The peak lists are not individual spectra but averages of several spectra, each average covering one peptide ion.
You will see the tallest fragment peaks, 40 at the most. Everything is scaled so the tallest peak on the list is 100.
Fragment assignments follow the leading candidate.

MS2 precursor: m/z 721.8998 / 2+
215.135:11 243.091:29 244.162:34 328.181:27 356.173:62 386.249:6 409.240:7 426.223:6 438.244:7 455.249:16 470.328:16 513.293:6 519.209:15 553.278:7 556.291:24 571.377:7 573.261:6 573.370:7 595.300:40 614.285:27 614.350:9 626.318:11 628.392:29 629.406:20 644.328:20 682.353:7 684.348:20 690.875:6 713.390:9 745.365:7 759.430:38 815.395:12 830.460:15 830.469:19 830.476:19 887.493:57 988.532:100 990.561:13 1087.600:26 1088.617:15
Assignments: 988.532 [y10+], 356.173 [b3+], 887.493 [y9+], 595.300 [b6-H2O+], 759.430 [y7+], 244.162 [y2+], 628.392 [y6+], 243.091 [b2+], 328.181 [a3+], 1087.600 [y11+], 556.291 [b5+], 684.348 [b7+], 629.406 [y6+ isotope], 830.476 [y8+], 455.249 [b4+], 470.328 [y4+], 1088.617 [y11+ isotope], 815.395 [b8+], 215.135 [internal-TL], 713.390 [precursor-NH3++], 571.377 [y5+]
Peptide: [Acetyl]-AEIVTGAMGTLLPK, 99%
Theoretical neutral mass: 1441.7851 Da
Explained intensity: 75%
Bond coverage: 10 of 13

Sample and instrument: Organism(s): Zea mays. Tandem mass spectra were obtained by CID.